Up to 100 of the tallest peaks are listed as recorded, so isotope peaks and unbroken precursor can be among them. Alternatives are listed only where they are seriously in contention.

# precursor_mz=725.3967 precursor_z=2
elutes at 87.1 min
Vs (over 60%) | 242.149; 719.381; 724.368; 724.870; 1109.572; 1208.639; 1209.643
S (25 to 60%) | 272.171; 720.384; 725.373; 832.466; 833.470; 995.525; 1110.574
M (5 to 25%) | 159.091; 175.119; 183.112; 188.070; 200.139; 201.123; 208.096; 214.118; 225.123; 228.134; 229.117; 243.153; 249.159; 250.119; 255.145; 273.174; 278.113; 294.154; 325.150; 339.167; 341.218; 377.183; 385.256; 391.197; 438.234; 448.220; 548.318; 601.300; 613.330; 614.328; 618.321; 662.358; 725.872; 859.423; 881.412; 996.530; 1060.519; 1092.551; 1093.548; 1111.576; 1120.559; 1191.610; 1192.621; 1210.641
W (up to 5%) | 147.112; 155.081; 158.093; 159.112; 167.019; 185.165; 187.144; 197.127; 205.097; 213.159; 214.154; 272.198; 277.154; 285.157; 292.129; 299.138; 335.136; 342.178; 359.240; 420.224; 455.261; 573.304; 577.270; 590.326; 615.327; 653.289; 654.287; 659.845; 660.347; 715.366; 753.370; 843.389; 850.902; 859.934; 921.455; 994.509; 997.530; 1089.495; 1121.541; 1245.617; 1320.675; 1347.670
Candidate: LQVNYLGNYIPR (0.99)
Precursor mass error: +0.9 ppm; Cleavages seen: 10 of 11; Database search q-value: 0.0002; Protein match: Procollagen-lysine,2-oxoglutarate 5-dioxygenase 1 (Plod1, Q63321)
Fragment ions: 1208.639 is y(10) | 242.149 is b(2) | 1109.572 is y(9) | 719.381 is y(6) | 1209.643 is y(10) 13C | 832.466 is y(7) | 1110.574 is y(9) 13C | 272.171 is y(2) | 995.525 is y(8) | 833.470 is y(7) 13C | 720.384 is y(6) 13C | 225.123 is b(2)-NH3 | 996.530 is y(8) 13C | 175.119 is y(1) | 1210.641 is y(10) 13C2 | 1111.576 is y(9) 13C2 | 385.256 is y(3) | 214.118 is internal-VN | 1092.551 is y(9)-NH3 | 341.218 is b(3) | 377.183 is internal-VNY | 255.145 is y(2)-NH3 | 249.159 is internal-YL-CO | 243.153 is b(2) 13C | 548.318 is y(4) | 1191.610 is y(10)-NH3 | 391.197 is internal-NYL | 448.220 is internal-NYLG | 278.113 is internal-NY | 662.358 is y(5) | 200.139 is internal-QV-CO | 250.119 is internal-NY-CO | 273.174 is y(2) 13C | 1093.548 is y(9)-NH3 13C | 228.134 is internal-QV | 438.234 is b(4)-NH3 | 618.321 is b(5) | 1192.621 is y(10)-NH3 13C | 601.300 is b(5)-NH3 | 214.154 is a(2) | 335.136 is internal-GNY | 455.261 is b(4) | 342.178 is internal-QVN | 997.530 is y(8) 13C2 | 590.326 is a(5) | 158.093 is y(1)-NH3 | 277.154 is internal-YL | 285.157 is internal-LGN

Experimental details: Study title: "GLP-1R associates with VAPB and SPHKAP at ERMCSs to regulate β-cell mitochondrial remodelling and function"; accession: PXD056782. Derived from Rattus norvegicus. Experimental condition: material: beta cell line (insulinoma cells); extract: anti-FLAG co-immunoprecipitate, on-bead tryptic digest. Enzyme used for proteolysis: trypsin. The measurements used Q Exactive as the mass spectrometer and HCD for fragmentation.